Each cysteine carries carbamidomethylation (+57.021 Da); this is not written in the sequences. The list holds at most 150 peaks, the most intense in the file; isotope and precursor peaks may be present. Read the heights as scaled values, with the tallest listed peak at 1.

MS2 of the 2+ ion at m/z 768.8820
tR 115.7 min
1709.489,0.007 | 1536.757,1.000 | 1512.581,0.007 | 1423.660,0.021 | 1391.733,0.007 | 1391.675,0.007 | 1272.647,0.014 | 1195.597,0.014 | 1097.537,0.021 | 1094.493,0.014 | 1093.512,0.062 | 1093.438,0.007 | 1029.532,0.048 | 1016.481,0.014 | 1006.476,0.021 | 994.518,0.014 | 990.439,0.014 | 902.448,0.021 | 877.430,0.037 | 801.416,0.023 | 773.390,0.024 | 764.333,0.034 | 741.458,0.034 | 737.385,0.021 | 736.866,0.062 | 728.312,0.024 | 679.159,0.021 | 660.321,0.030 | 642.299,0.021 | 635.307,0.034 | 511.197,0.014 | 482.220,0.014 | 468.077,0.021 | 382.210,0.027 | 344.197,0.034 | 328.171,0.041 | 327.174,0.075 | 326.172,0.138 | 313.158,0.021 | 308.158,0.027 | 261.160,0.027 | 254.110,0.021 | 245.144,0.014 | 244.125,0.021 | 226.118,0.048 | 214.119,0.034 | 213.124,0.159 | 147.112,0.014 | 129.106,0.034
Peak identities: y1 +K = 147.11, y2 +N = 261.16, y5 +NLM(ox) = 635.31, y7 +LE = 877.43, y8 +E = 1006.48, y9 +S = 1093.51, y12 +SDK = 1423.66, b6 = 660.32, b7 +L = 773.39, b8 +E = 902.45, b9 +N = 1016.48, y2-17 = 244.13, b6-18 = 642.30
Best match: LSDKSELENLM(ox)NK
Chance of being right: 90%
Precursor error: -0.4 ppm; Neutral mass: 1535.749 Da

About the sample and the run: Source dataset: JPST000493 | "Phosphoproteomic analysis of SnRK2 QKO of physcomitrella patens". The sample: organism: Physcomitrella patens. Proteins were subjected to digestion with trypsin. Measured on TripleTOF 5600.